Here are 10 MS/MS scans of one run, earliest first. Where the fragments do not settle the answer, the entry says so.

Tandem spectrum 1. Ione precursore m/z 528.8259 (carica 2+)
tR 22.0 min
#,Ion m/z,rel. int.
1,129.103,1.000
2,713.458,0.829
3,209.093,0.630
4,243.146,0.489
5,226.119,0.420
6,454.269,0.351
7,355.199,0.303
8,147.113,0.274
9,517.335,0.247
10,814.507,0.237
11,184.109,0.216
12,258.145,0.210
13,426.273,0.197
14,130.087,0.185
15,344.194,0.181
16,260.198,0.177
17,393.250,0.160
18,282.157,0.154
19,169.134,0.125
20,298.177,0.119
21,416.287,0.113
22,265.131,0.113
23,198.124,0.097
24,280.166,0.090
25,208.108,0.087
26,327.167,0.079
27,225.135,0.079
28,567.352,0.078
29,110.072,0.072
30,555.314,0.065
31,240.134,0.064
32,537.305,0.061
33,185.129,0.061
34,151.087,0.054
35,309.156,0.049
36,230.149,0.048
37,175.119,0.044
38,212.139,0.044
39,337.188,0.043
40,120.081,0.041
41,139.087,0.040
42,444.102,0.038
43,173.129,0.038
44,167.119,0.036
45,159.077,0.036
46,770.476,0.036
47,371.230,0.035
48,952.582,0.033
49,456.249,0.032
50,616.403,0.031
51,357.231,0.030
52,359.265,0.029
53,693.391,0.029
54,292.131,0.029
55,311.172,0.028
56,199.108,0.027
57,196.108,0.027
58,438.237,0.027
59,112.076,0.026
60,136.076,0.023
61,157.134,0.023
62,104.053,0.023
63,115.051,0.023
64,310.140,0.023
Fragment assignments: 129.103 (y1-H2O); 130.087 (y1-NH3); 147.113 (y1); 225.135 (b2-H2O); 226.119 (b2-NH3); 240.134 (int VTG-H2O); 243.146 (b2); 258.145 (int VTG); 260.198 (y2); 280.166 (int TPV-H2O); 298.177 (int TPV); 327.167 (b3-NH3); 344.194 (b3); 355.199 (int PVTG); 357.231 (y7^2); 359.265 (y3); 371.230 (int TGVI); 416.287 (y4); 426.273 (int KTPV); 454.269 (int PVTGV); 517.335 (y5); 567.352 (int PVTGVI); 616.403 (y6); 713.458 (y7); 814.507 (y8)
Possible identities:
1) NKTPVTGVIK [99%]
Mass error: +3.2 ppm | Intensity explained: 68% | Bond coverage: 8 of 9

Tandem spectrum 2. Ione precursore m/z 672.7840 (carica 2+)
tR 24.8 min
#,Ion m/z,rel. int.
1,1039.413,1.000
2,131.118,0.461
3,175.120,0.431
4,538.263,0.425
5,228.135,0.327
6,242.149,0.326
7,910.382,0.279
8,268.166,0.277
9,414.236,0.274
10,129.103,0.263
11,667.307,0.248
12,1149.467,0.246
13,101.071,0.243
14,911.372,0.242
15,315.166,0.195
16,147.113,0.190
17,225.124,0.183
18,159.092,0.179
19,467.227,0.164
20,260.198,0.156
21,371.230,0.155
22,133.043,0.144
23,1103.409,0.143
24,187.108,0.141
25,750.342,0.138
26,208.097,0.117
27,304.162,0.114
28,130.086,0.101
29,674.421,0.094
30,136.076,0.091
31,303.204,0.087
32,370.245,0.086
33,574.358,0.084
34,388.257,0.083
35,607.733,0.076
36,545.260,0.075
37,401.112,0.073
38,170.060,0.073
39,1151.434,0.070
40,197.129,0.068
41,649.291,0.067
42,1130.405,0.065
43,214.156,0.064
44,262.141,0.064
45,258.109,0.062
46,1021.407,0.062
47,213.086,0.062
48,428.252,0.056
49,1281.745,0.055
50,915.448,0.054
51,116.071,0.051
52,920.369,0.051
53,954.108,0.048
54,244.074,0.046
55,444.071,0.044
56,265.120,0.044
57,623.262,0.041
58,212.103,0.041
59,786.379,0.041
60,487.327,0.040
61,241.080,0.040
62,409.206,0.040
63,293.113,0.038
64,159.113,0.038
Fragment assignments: 101.071 (imm Q); 133.043 (imm C(cam)); 136.076 (imm Y); 175.120 (y1); 214.156 (a2); 225.124 (b2-NH3); 242.149 (b2); 304.162 (y2); 467.227 (y3); 538.263 (y4); 607.733 (y9-NH3^2); 649.291 (y5-H2O); 667.307 (y5); 750.342 (y6-CH4SO); 1039.413 (y8-CH4SO); 1103.409 (y8)
Possible identities:
1) IQEC(cam)M(ox)EAYER [99%]
Mass error: +3.6 ppm | Intensity explained: 41% | Bond coverage: 6 of 9

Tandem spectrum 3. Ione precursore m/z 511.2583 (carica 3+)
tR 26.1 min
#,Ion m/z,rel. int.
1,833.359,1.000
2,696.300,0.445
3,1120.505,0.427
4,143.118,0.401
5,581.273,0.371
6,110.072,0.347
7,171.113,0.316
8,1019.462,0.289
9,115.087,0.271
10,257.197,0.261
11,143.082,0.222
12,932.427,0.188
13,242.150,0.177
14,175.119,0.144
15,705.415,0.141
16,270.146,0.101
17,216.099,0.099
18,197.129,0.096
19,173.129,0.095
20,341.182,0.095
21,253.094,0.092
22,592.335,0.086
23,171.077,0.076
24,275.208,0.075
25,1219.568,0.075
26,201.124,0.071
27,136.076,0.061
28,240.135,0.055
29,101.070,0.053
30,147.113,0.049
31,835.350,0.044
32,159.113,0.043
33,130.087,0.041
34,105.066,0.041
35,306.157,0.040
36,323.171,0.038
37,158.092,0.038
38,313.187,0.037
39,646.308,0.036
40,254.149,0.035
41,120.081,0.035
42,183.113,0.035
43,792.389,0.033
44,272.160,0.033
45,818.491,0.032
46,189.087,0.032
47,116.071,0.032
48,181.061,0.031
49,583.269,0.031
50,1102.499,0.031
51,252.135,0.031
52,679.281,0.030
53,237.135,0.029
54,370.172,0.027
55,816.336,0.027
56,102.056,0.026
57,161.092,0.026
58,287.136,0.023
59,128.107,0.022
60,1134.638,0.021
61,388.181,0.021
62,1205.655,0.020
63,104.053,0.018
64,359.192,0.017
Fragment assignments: 104.053 (imm M); 110.072 (imm H); 115.087 (a2); 143.082 (b2); 143.118 (int AV-CO); 158.092 (y1-NH3); 161.092 (int TS-CO); 171.077 (int TS-H2O); 171.113 (int AV); 173.129 (int VT-CO); 175.119 (y1); 183.113 (int VT-H2O); 189.087 (int TS); 201.124 (int VT); 237.135 (int VH); 242.150 (b3); 253.094 (int HD); 254.149 (int AVT-H2O); 272.160 (int AVT); 306.157 (y2); 313.187 (b4); 359.192 (int AVTS); 581.273 (y5); 696.300 (y6); 816.336 (y7-NH3); 833.359 (y7); 932.427 (y8); 1019.462 (y9); 1102.499 (y10-H2O); 1120.505 (y10); 1219.568 (y11)
Possible identities:
1) AAVAVTSVHDSSTMR [99%]
Mass error: +4.6 ppm | Intensity explained: 75% | Bond coverage: 11 of 14

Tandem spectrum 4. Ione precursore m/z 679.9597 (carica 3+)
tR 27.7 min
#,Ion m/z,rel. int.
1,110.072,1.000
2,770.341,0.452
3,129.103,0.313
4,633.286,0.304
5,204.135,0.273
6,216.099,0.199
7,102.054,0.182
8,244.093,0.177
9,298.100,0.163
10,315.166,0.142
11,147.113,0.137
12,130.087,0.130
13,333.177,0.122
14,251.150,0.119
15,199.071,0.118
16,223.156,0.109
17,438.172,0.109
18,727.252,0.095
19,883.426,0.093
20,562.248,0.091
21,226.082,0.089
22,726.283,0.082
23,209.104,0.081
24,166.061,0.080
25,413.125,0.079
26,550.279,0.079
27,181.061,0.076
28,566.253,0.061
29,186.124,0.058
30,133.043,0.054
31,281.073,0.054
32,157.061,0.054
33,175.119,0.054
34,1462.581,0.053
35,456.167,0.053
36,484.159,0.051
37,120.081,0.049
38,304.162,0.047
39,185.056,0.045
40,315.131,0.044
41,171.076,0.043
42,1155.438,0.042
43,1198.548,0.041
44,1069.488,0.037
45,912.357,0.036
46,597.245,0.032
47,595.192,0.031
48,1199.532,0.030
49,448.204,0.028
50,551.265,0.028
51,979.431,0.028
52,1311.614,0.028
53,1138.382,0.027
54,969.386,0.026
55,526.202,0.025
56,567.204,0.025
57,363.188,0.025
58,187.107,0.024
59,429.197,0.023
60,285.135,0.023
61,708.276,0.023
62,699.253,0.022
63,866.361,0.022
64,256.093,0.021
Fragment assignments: 102.054 (imm E); 110.072 (imm H); 129.103 (y1-H2O); 130.087 (y1-NH3); 133.043 (imm C(cam)); 147.113 (y1); 186.124 (y2-H2O); 187.107 (y2-NH3); 204.135 (y2); 209.104 (int HA); 216.099 (a2); 223.156 (int HI-CO); 226.082 (b2-H2O); 244.093 (b2); 251.150 (int HI); 298.100 (b3-NH3); 315.131 (b3); 315.166 (y3-H2O); 333.177 (y3); 413.125 (int DC(cam)H); 429.197 (int IEAD); 438.172 (int HAND); 448.204 (y4); 484.159 (int ADC(cam)H); 562.248 (y5); 633.286 (y6); 699.253 (a6); 727.252 (b6); 770.341 (y7); 883.426 (y8); 1069.488 (y10); 1155.438 (b10); 1311.614 (y12)
Possible identities:
1) NEADC(cam)HIEADIHANDEGK [99%]
Mass error: +3.9 ppm | Intensity explained: 78% | Bond coverage: 12 of 17

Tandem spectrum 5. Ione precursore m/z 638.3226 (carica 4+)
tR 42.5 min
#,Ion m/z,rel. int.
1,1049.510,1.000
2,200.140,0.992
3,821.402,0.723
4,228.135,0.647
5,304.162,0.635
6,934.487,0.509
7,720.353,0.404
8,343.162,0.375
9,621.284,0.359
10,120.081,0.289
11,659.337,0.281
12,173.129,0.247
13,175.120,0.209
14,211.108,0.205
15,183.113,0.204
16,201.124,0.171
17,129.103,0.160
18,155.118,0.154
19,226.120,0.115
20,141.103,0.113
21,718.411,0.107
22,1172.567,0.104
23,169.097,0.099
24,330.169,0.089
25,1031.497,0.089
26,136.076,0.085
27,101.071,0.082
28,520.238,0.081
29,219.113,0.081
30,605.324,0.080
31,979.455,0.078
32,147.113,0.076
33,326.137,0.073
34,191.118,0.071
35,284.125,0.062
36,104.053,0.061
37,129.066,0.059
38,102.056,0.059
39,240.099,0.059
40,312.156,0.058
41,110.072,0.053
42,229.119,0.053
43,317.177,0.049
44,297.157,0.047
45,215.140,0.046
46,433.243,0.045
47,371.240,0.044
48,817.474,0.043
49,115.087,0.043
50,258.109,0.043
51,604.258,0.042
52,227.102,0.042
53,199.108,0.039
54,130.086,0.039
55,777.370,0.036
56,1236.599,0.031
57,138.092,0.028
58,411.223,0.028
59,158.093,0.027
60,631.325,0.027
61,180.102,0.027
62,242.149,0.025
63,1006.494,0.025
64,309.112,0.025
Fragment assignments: 101.071 (imm Q); 102.056 (imm E); 110.072 (imm H); 120.081 (imm F); 129.103 (y1-H2O); 130.086 (y1-NH3); 147.113 (y1); 191.118 (a2); 219.113 (b2); 330.169 (y6^2); 433.243 (y4); 659.337 (y6); 1236.599 (b11-H2O)
Possible identities:
1) FAAELQNHEITAPAGAGNVPEANTK [60%]
Likely interfering peptide: NLDLTVTTDER [z=2] - 175.120 (y1); 228.135 (b2); 304.162 (y2); 343.162 (b3); 520.238 (y4); 621.284 (y5); 720.353 (y6); 821.402 (y7); 934.487 (y8); 1049.510 (y9)

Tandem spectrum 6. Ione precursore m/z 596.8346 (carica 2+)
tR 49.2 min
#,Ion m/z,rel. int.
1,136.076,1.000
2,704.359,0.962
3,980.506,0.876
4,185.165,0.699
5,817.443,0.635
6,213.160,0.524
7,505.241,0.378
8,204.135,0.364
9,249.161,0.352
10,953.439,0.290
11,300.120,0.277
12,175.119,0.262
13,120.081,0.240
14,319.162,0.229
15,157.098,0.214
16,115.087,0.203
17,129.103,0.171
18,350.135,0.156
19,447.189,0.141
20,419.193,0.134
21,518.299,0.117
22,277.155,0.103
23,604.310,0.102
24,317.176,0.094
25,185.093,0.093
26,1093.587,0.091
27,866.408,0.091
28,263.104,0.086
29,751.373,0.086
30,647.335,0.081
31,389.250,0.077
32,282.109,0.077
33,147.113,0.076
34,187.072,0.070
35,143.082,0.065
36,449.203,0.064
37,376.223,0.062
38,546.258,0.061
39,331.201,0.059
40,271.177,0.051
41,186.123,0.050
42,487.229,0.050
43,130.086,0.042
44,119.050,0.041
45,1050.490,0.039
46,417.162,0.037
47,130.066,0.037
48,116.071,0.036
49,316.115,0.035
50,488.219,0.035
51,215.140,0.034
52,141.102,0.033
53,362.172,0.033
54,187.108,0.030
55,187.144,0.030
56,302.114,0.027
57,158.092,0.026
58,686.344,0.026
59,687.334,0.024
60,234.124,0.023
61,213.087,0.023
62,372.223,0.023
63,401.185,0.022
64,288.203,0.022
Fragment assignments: 136.076 (imm Y); 158.092 (y1-NH3); 175.119 (y1); 185.165 (a2); 187.072 (int GE); 187.144 (int TL-CO); 213.160 (b2); 215.140 (int TL); 249.161 (int LY-CO); 271.177 (y2-NH3); 277.155 (int LY); 288.203 (y2); 316.115 (int GEE); 372.223 (y3-NH3); 376.223 (b3); 389.250 (y3); 417.162 (int GEET); 518.299 (y4); 647.335 (y5); 686.344 (y6-H2O); 687.334 (y6-NH3); 704.359 (y6); 817.443 (y7); 980.506 (y8); 1093.587 (y9)
Possible identities:
1) VLYLGEETLR [99%]
Mass error: +3.9 ppm | Intensity explained: 59% | Bond coverage: 9 of 9
Likely interfering peptide: AAPSDFVWDGK [z=2] - 143.082 (b2); 147.113 (y1); 204.135 (y2); 319.162 (y3); 505.241 (y4); 604.310 (y5); 751.373 (y6); 866.408 (y7); 953.439 (y8); 1050.490 (y9)

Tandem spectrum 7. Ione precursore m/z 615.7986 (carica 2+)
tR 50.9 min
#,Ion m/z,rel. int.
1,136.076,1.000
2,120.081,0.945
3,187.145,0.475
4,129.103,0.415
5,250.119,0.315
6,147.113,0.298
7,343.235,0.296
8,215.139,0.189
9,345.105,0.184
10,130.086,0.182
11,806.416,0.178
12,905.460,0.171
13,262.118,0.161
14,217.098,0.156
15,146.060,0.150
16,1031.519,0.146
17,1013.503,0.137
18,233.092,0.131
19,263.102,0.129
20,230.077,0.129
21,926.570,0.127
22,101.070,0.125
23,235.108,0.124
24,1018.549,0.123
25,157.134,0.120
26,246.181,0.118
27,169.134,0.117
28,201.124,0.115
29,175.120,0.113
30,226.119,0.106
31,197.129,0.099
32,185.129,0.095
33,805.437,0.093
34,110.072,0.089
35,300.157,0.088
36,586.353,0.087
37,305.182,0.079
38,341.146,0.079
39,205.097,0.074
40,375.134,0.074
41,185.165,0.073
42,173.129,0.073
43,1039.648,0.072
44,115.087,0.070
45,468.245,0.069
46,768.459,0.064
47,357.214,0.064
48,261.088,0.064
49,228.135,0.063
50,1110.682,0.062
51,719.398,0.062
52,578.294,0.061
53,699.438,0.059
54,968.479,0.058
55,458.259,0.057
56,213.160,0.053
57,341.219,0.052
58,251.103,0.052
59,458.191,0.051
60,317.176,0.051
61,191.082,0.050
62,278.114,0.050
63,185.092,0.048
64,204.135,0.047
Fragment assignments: 120.081 (imm F); 129.103 (y1-H2O); 130.086 (y1-NH3); 136.076 (imm Y); 147.113 (y1); 235.108 (a2); 246.181 (y2); 263.102 (b2); 357.214 (y3-H2O); 805.437 (y7)
Possible identities:
1) FDYSTLEEVK [90%]
Mass error: +0.9 ppm | Intensity explained: 36% | Bond coverage: 4 of 9

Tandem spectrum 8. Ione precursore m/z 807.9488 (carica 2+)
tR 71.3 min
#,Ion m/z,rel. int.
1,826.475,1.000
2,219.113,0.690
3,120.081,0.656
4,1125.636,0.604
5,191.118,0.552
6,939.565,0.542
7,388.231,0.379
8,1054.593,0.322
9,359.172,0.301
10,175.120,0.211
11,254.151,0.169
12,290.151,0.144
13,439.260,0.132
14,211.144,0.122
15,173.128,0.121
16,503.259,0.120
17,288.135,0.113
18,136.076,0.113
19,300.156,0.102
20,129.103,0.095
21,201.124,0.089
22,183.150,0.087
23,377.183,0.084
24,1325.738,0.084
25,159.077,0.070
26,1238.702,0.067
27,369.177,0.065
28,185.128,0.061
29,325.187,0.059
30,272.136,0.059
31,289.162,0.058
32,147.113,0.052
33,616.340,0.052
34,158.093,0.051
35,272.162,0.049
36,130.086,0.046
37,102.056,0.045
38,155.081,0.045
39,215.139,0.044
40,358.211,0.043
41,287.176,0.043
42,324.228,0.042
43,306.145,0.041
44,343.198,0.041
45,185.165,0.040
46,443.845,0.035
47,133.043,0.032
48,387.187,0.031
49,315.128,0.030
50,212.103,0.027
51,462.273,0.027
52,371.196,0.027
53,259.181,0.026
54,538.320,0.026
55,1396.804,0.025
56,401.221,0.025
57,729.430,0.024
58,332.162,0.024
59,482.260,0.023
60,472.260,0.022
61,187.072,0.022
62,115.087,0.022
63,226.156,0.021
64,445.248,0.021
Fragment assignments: 120.081 (imm F); 158.093 (y1-NH3); 159.077 (int AS); 173.128 (int SI-CO); 175.120 (y1); 183.150 (int LP-CO); 185.128 (int IA); 187.072 (int AD); 191.118 (a2); 201.124 (int SI); 211.144 (int LP); 219.113 (b2); 254.151 (int ASI-H2O); 272.162 (int ASI); 288.135 (int FAS-H2O); 289.162 (y2); 290.151 (b3); 300.156 (int IAD); 306.145 (int FAS); 324.228 (int LPL); 343.198 (int ASIA); 359.172 (b4-H2O); 377.183 (b4); 387.187 (int SIAD); 388.231 (y3); 439.260 (int DLPL); 472.260 (b5-H2O); 503.259 (y4); 616.340 (y5); 729.430 (y6); 826.475 (y7); 939.565 (y8); 1054.593 (y9); 1125.636 (y10); 1238.702 (y11); 1325.738 (y12)
Possible identities:
1) AFASIADLPLIDVNR [99%]
Mass error: +3.3 ppm | Intensity explained: 86% | Bond coverage: 13 of 14

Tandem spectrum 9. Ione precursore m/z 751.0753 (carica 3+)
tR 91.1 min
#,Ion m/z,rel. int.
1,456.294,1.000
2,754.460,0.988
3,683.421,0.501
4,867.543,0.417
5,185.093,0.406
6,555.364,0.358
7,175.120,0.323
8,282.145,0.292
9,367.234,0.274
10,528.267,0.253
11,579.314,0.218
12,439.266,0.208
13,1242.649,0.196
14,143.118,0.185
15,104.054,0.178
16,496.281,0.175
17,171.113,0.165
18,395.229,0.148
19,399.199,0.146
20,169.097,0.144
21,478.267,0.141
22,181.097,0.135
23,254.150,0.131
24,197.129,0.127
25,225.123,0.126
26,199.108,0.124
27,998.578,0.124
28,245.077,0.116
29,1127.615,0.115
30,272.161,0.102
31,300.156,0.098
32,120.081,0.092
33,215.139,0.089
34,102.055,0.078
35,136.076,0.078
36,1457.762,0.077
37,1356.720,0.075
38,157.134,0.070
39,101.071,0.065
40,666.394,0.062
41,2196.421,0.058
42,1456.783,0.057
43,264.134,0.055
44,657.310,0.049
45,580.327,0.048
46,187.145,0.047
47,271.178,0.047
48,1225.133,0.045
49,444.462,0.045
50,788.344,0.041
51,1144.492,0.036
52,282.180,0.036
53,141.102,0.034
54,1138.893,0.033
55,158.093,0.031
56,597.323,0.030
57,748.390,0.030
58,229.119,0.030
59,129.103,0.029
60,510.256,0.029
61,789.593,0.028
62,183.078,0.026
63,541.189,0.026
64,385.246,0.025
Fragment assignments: 101.071 (imm Q); 102.055 (imm E); 104.054 (imm M); 141.102 (int PA-CO); 143.118 (int LG-CO); 158.093 (y1-NH3); 169.097 (int PA); 171.113 (int LG); 175.120 (y1); 181.097 (int TP-H2O); 187.145 (int LT-CO); 197.129 (a2); 199.108 (int TP); 215.139 (int LT); 225.123 (b2); 229.119 (int LD); 245.077 (int DE); 254.150 (a3); 264.134 (b3-H2O); 271.178 (y2-NH3); 272.161 (int GLT); 282.145 (b3); 282.180 (int PAI); 300.156 (int TTP); 367.234 (a4); 385.246 (int LGLT); 395.229 (b4); 439.266 (y4-NH3); 456.294 (y4); 478.267 (b5-H2O); 496.281 (b5); 528.267 (int PTTLD); 555.364 (y5); 579.314 (b6-H2O); 597.323 (b6); 657.310 (int PTTLDE); 666.394 (y6-NH3); 683.421 (y6); 754.460 (y7); 867.543 (y8); 998.578 (y9); 1127.615 (y10); 1242.649 (y11); 1456.783 (y13)
Possible identities:
1) (pyro)-QLGLTTPTTLDEMIAQVPAIR [99%]
Mass error: +4.9 ppm | Intensity explained: 85% | Bond coverage: 15 of 20

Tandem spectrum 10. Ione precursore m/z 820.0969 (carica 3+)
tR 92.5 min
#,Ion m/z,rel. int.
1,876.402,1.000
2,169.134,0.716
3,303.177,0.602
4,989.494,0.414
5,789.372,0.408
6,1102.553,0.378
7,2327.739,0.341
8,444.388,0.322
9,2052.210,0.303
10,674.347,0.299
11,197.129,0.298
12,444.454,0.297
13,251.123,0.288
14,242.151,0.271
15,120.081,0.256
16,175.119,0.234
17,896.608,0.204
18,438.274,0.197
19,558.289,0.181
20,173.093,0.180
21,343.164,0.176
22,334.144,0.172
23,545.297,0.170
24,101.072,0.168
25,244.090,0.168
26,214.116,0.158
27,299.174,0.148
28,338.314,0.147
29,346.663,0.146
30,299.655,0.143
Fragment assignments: 120.081 (imm F); 169.134 (int PV-CO); 175.119 (y1); 197.129 (int PV); 214.116 (int NV); 242.151 (int IQ); 244.090 (int EN); 251.123 (a2); 303.177 (y2); 545.297 (y4); 674.347 (y5); 789.372 (y6); 876.402 (y7); 989.494 (y8); 1102.553 (y9)
Possible identities:
1) MFENVLGQPVIQLLSDELEQR [90%]
Mass error: +4.7 ppm | Intensity explained: 64% | Bond coverage: 8 of 20

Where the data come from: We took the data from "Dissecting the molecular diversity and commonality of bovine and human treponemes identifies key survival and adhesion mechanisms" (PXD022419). Proteins were proteolysed with trypsin. Source instrument: Q Exactive.